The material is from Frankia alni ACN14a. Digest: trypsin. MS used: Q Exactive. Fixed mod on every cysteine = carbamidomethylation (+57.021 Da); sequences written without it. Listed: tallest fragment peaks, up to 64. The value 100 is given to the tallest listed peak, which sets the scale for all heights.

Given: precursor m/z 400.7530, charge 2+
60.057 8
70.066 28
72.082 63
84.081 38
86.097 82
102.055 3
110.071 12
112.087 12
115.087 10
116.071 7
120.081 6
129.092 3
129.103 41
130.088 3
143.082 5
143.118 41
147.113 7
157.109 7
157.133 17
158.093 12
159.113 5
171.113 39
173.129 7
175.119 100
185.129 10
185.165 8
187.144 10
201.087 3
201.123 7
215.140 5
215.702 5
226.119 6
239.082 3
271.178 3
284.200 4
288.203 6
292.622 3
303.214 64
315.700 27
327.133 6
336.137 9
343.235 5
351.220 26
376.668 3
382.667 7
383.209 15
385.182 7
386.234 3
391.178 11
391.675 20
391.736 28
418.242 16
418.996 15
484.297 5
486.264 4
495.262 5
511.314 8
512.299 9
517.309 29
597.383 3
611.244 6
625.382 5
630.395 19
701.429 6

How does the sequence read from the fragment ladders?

The precursor ion at m/z 400.7530 carries charge 2+, so its neutral mass is 799.491 Da.

Take water plus a proton (19.018) as the start and read the y series from the C-terminus:
y1 175.119: +156.101 = R
y2 303.214: +128.095 = K
y3 418.242: +115.028 = D
y4 517.309: +99.067 = V
y5 630.395: +113.086 = L/I
y6 701.429: +71.034 = A
Mass difference, last y ion to MH+: 99.07 = V

Stepping through the b ions from the N-terminus, beginning from a proton (1.007):
b2 171.113: +170.106 = a gap that may be A + V, or G + L/I (this step gives no order)
b3 284.200: +113.087 = L/I

Calculated mass 799.492 Da; matched peptide VAIVDKR. These steps cannot tell L from I.

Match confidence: 0.99
Annotation:
175.119 y1
303.214 y2
418.242 y3
517.309 y4
630.395 y5
315.700 y5 2+
701.429 y6
351.220 y6 2+
171.113 b2
284.200 b3
157.109 y1-H2O
158.093 y1-NH3
143.118 a2
157.133 internal AI-CO
185.129 internal AI
72.082 imm(V)
84.081 imm(K-NH3)
86.097 imm(L/I)
112.087 imm(R-NH3)